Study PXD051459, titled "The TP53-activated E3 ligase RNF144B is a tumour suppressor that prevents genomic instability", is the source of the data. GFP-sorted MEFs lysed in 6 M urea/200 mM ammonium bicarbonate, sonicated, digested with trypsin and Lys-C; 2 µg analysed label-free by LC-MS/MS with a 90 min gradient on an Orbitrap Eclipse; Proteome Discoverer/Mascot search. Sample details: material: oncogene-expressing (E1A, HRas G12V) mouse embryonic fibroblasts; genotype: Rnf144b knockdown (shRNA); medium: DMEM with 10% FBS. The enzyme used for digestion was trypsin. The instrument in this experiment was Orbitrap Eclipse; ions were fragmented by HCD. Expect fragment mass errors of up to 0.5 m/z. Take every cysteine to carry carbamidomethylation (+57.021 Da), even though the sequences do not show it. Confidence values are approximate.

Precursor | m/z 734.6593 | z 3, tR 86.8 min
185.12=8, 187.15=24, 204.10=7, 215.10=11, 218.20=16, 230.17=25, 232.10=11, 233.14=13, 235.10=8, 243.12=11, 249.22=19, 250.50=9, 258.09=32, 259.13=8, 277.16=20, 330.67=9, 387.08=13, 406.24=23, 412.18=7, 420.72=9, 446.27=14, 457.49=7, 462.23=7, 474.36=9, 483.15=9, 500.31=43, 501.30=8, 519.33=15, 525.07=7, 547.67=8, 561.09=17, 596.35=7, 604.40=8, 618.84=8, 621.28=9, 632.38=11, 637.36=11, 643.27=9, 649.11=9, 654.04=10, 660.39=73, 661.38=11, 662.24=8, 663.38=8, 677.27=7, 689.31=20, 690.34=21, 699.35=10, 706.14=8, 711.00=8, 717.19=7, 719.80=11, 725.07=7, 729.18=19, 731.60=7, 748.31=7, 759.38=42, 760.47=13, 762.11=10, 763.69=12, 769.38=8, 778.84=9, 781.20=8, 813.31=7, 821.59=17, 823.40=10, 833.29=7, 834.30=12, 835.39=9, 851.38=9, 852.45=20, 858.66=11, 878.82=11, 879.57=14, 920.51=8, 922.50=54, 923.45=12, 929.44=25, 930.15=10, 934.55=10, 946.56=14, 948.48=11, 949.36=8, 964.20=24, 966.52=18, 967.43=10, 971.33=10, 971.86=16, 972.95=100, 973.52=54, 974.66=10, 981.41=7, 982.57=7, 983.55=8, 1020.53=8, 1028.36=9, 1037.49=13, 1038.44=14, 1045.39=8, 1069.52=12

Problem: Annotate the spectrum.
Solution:
| m/z | ion |
|---|---|
| 972.95 | y(17)²⁺ |
| 258.09 | b(2) |
| 929.44 | y(16)²⁺ |
| 230.17 | a(2) |
| 690.34 | y(12)²⁺ |
| 561.09 | b(5) |
| 821.59 | y(14)²⁺ |
| 218.20 | y(2) |
| 446.27 | b(4) |
| 878.82 | y(15)²⁺ |
| 823.40 | b(7) |
| 1028.36 | b(18)²⁺ |
| 706.14 | y(6) |
| 920.51 | y(16)-H2O²⁺ |
| 462.23 | y(4) |

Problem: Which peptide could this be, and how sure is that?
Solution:
- AWSTDDFFAGLREDEEDAK: 0.98